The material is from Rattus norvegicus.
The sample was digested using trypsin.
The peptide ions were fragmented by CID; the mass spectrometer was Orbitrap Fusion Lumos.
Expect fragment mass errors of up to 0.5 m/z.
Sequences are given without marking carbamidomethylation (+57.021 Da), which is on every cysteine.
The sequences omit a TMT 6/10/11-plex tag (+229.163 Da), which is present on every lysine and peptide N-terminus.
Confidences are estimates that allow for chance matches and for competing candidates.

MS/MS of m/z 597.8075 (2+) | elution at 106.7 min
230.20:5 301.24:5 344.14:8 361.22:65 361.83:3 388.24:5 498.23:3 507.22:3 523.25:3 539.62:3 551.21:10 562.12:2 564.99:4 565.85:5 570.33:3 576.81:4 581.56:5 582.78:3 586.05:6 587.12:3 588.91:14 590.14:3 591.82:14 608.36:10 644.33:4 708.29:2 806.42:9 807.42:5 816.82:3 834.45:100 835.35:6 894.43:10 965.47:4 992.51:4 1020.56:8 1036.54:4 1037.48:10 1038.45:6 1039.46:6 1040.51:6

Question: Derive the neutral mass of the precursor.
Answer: Neutral mass: 1193.600 Da; formula: (m/z − 1.00728) × 2.

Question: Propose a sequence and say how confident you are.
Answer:
1. ASYGPEWR (prob. 0.99)

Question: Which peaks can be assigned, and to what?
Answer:
361.22 → y2
644.33 → y5
894.43 → y7
301.24 → b1
388.24 → b2
551.21 → b3
608.36 → b4
834.45 → b6
1020.56 → b7
344.14 → y2-17
570.33 → y4-17
523.25 → a3
806.42 → a6
992.51 → a7
588.91 → precursor-18(2+)
835.35 → b6 13C

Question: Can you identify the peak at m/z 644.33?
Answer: For m/z 644.33, the assignment is y5: the last 5 residues (GPEWR), charge 1+.

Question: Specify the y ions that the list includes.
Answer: y2, y5 and y7.

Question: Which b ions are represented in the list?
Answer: b1, b2, b3, b4, b6 and b7.

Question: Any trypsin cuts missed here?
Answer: The peptide contains none.